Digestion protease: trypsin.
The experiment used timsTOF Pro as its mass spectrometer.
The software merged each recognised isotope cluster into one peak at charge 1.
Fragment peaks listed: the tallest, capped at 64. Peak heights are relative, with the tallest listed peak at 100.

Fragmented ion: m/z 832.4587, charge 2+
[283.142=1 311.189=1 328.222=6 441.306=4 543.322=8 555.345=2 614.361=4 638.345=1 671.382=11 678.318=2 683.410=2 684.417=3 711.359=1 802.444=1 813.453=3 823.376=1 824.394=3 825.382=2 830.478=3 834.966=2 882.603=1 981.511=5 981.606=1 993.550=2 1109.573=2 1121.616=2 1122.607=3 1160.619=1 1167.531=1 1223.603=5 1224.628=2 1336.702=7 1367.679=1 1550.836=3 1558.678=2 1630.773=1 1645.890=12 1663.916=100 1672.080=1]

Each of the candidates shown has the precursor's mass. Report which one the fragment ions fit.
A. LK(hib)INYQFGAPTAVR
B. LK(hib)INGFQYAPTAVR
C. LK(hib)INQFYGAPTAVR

(C)
Matching the b and y ions to the spectrum gives 12 for A, 10 for B and 15 for C.

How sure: 0.90
Labelled peaks: y5 (543.322) | y6 (614.361) | y7 (671.382) | y9 (981.511) | y10 (1109.573) | y11 (1223.603) | y12 (1336.702) | y13 (1550.836) | b2 (328.222) | b3 (441.306) | b4 (555.345) | b5 (683.410) | b6 (830.478) | b7 (993.550) | b9 (1121.616) | b6-NH3 (813.453) | precursor (1663.916)